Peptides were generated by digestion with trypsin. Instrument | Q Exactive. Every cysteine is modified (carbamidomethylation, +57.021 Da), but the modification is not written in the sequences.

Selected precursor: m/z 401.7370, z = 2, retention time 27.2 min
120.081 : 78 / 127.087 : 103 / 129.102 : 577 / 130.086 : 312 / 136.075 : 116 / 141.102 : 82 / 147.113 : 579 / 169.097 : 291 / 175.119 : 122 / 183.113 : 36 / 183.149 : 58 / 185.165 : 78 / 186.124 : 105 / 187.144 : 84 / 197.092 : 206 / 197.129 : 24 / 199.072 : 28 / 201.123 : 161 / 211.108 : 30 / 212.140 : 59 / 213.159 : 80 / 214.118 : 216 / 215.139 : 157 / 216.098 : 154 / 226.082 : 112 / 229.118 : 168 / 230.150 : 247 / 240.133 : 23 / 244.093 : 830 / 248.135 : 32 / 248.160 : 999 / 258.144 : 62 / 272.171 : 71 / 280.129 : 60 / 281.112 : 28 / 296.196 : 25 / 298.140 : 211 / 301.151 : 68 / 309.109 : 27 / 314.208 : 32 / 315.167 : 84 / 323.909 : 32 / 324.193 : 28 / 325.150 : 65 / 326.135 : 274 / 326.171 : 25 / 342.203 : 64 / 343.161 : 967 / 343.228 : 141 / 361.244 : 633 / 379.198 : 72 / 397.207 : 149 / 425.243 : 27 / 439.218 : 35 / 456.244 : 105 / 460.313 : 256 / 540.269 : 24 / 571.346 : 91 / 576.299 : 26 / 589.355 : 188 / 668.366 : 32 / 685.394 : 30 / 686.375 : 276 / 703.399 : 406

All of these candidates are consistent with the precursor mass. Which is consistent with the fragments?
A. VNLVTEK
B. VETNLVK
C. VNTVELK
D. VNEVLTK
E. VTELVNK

VNEVLTK, option D. b and y ions matched: 4 for A, 3 for B, 5 for C, 8 for D and 3 for E.

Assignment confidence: secure, 99%
Explained peaks: 147.113 y1 +K | 248.160 y2 +T | 361.244 y3 +L | 460.313 y4 +V | 589.355 y5 +E | 703.399 y6 +N | 214.118 b2 +VN | 343.161 b3 +E | 129.102 y1-H2O | 130.086 y1-NH3 | 230.150 y2-H2O | 571.346 y5-H2O | 685.394 y6-H2O | 686.375 y6-NH3 | 197.092 b2-NH3 | 325.150 b3-H2O | 326.135 b3-NH3 | 186.124 a2 | 315.167 a3 | 185.165 internal VL-CO | 187.144 internal LT-CO | 197.129 internal LT-H2O | 201.123 internal EV-CO | 211.108 internal EV-H2O | 213.159 internal VL | 215.139 internal LT | 216.098 internal NE-CO | 226.082 internal NE-H2O | 229.118 internal EV | 244.093 internal NE | 296.196 internal VLT-H2O | 314.208 internal VLT | 324.193 internal EVL-H2O | 342.203 internal EVL | 456.244 internal NEVL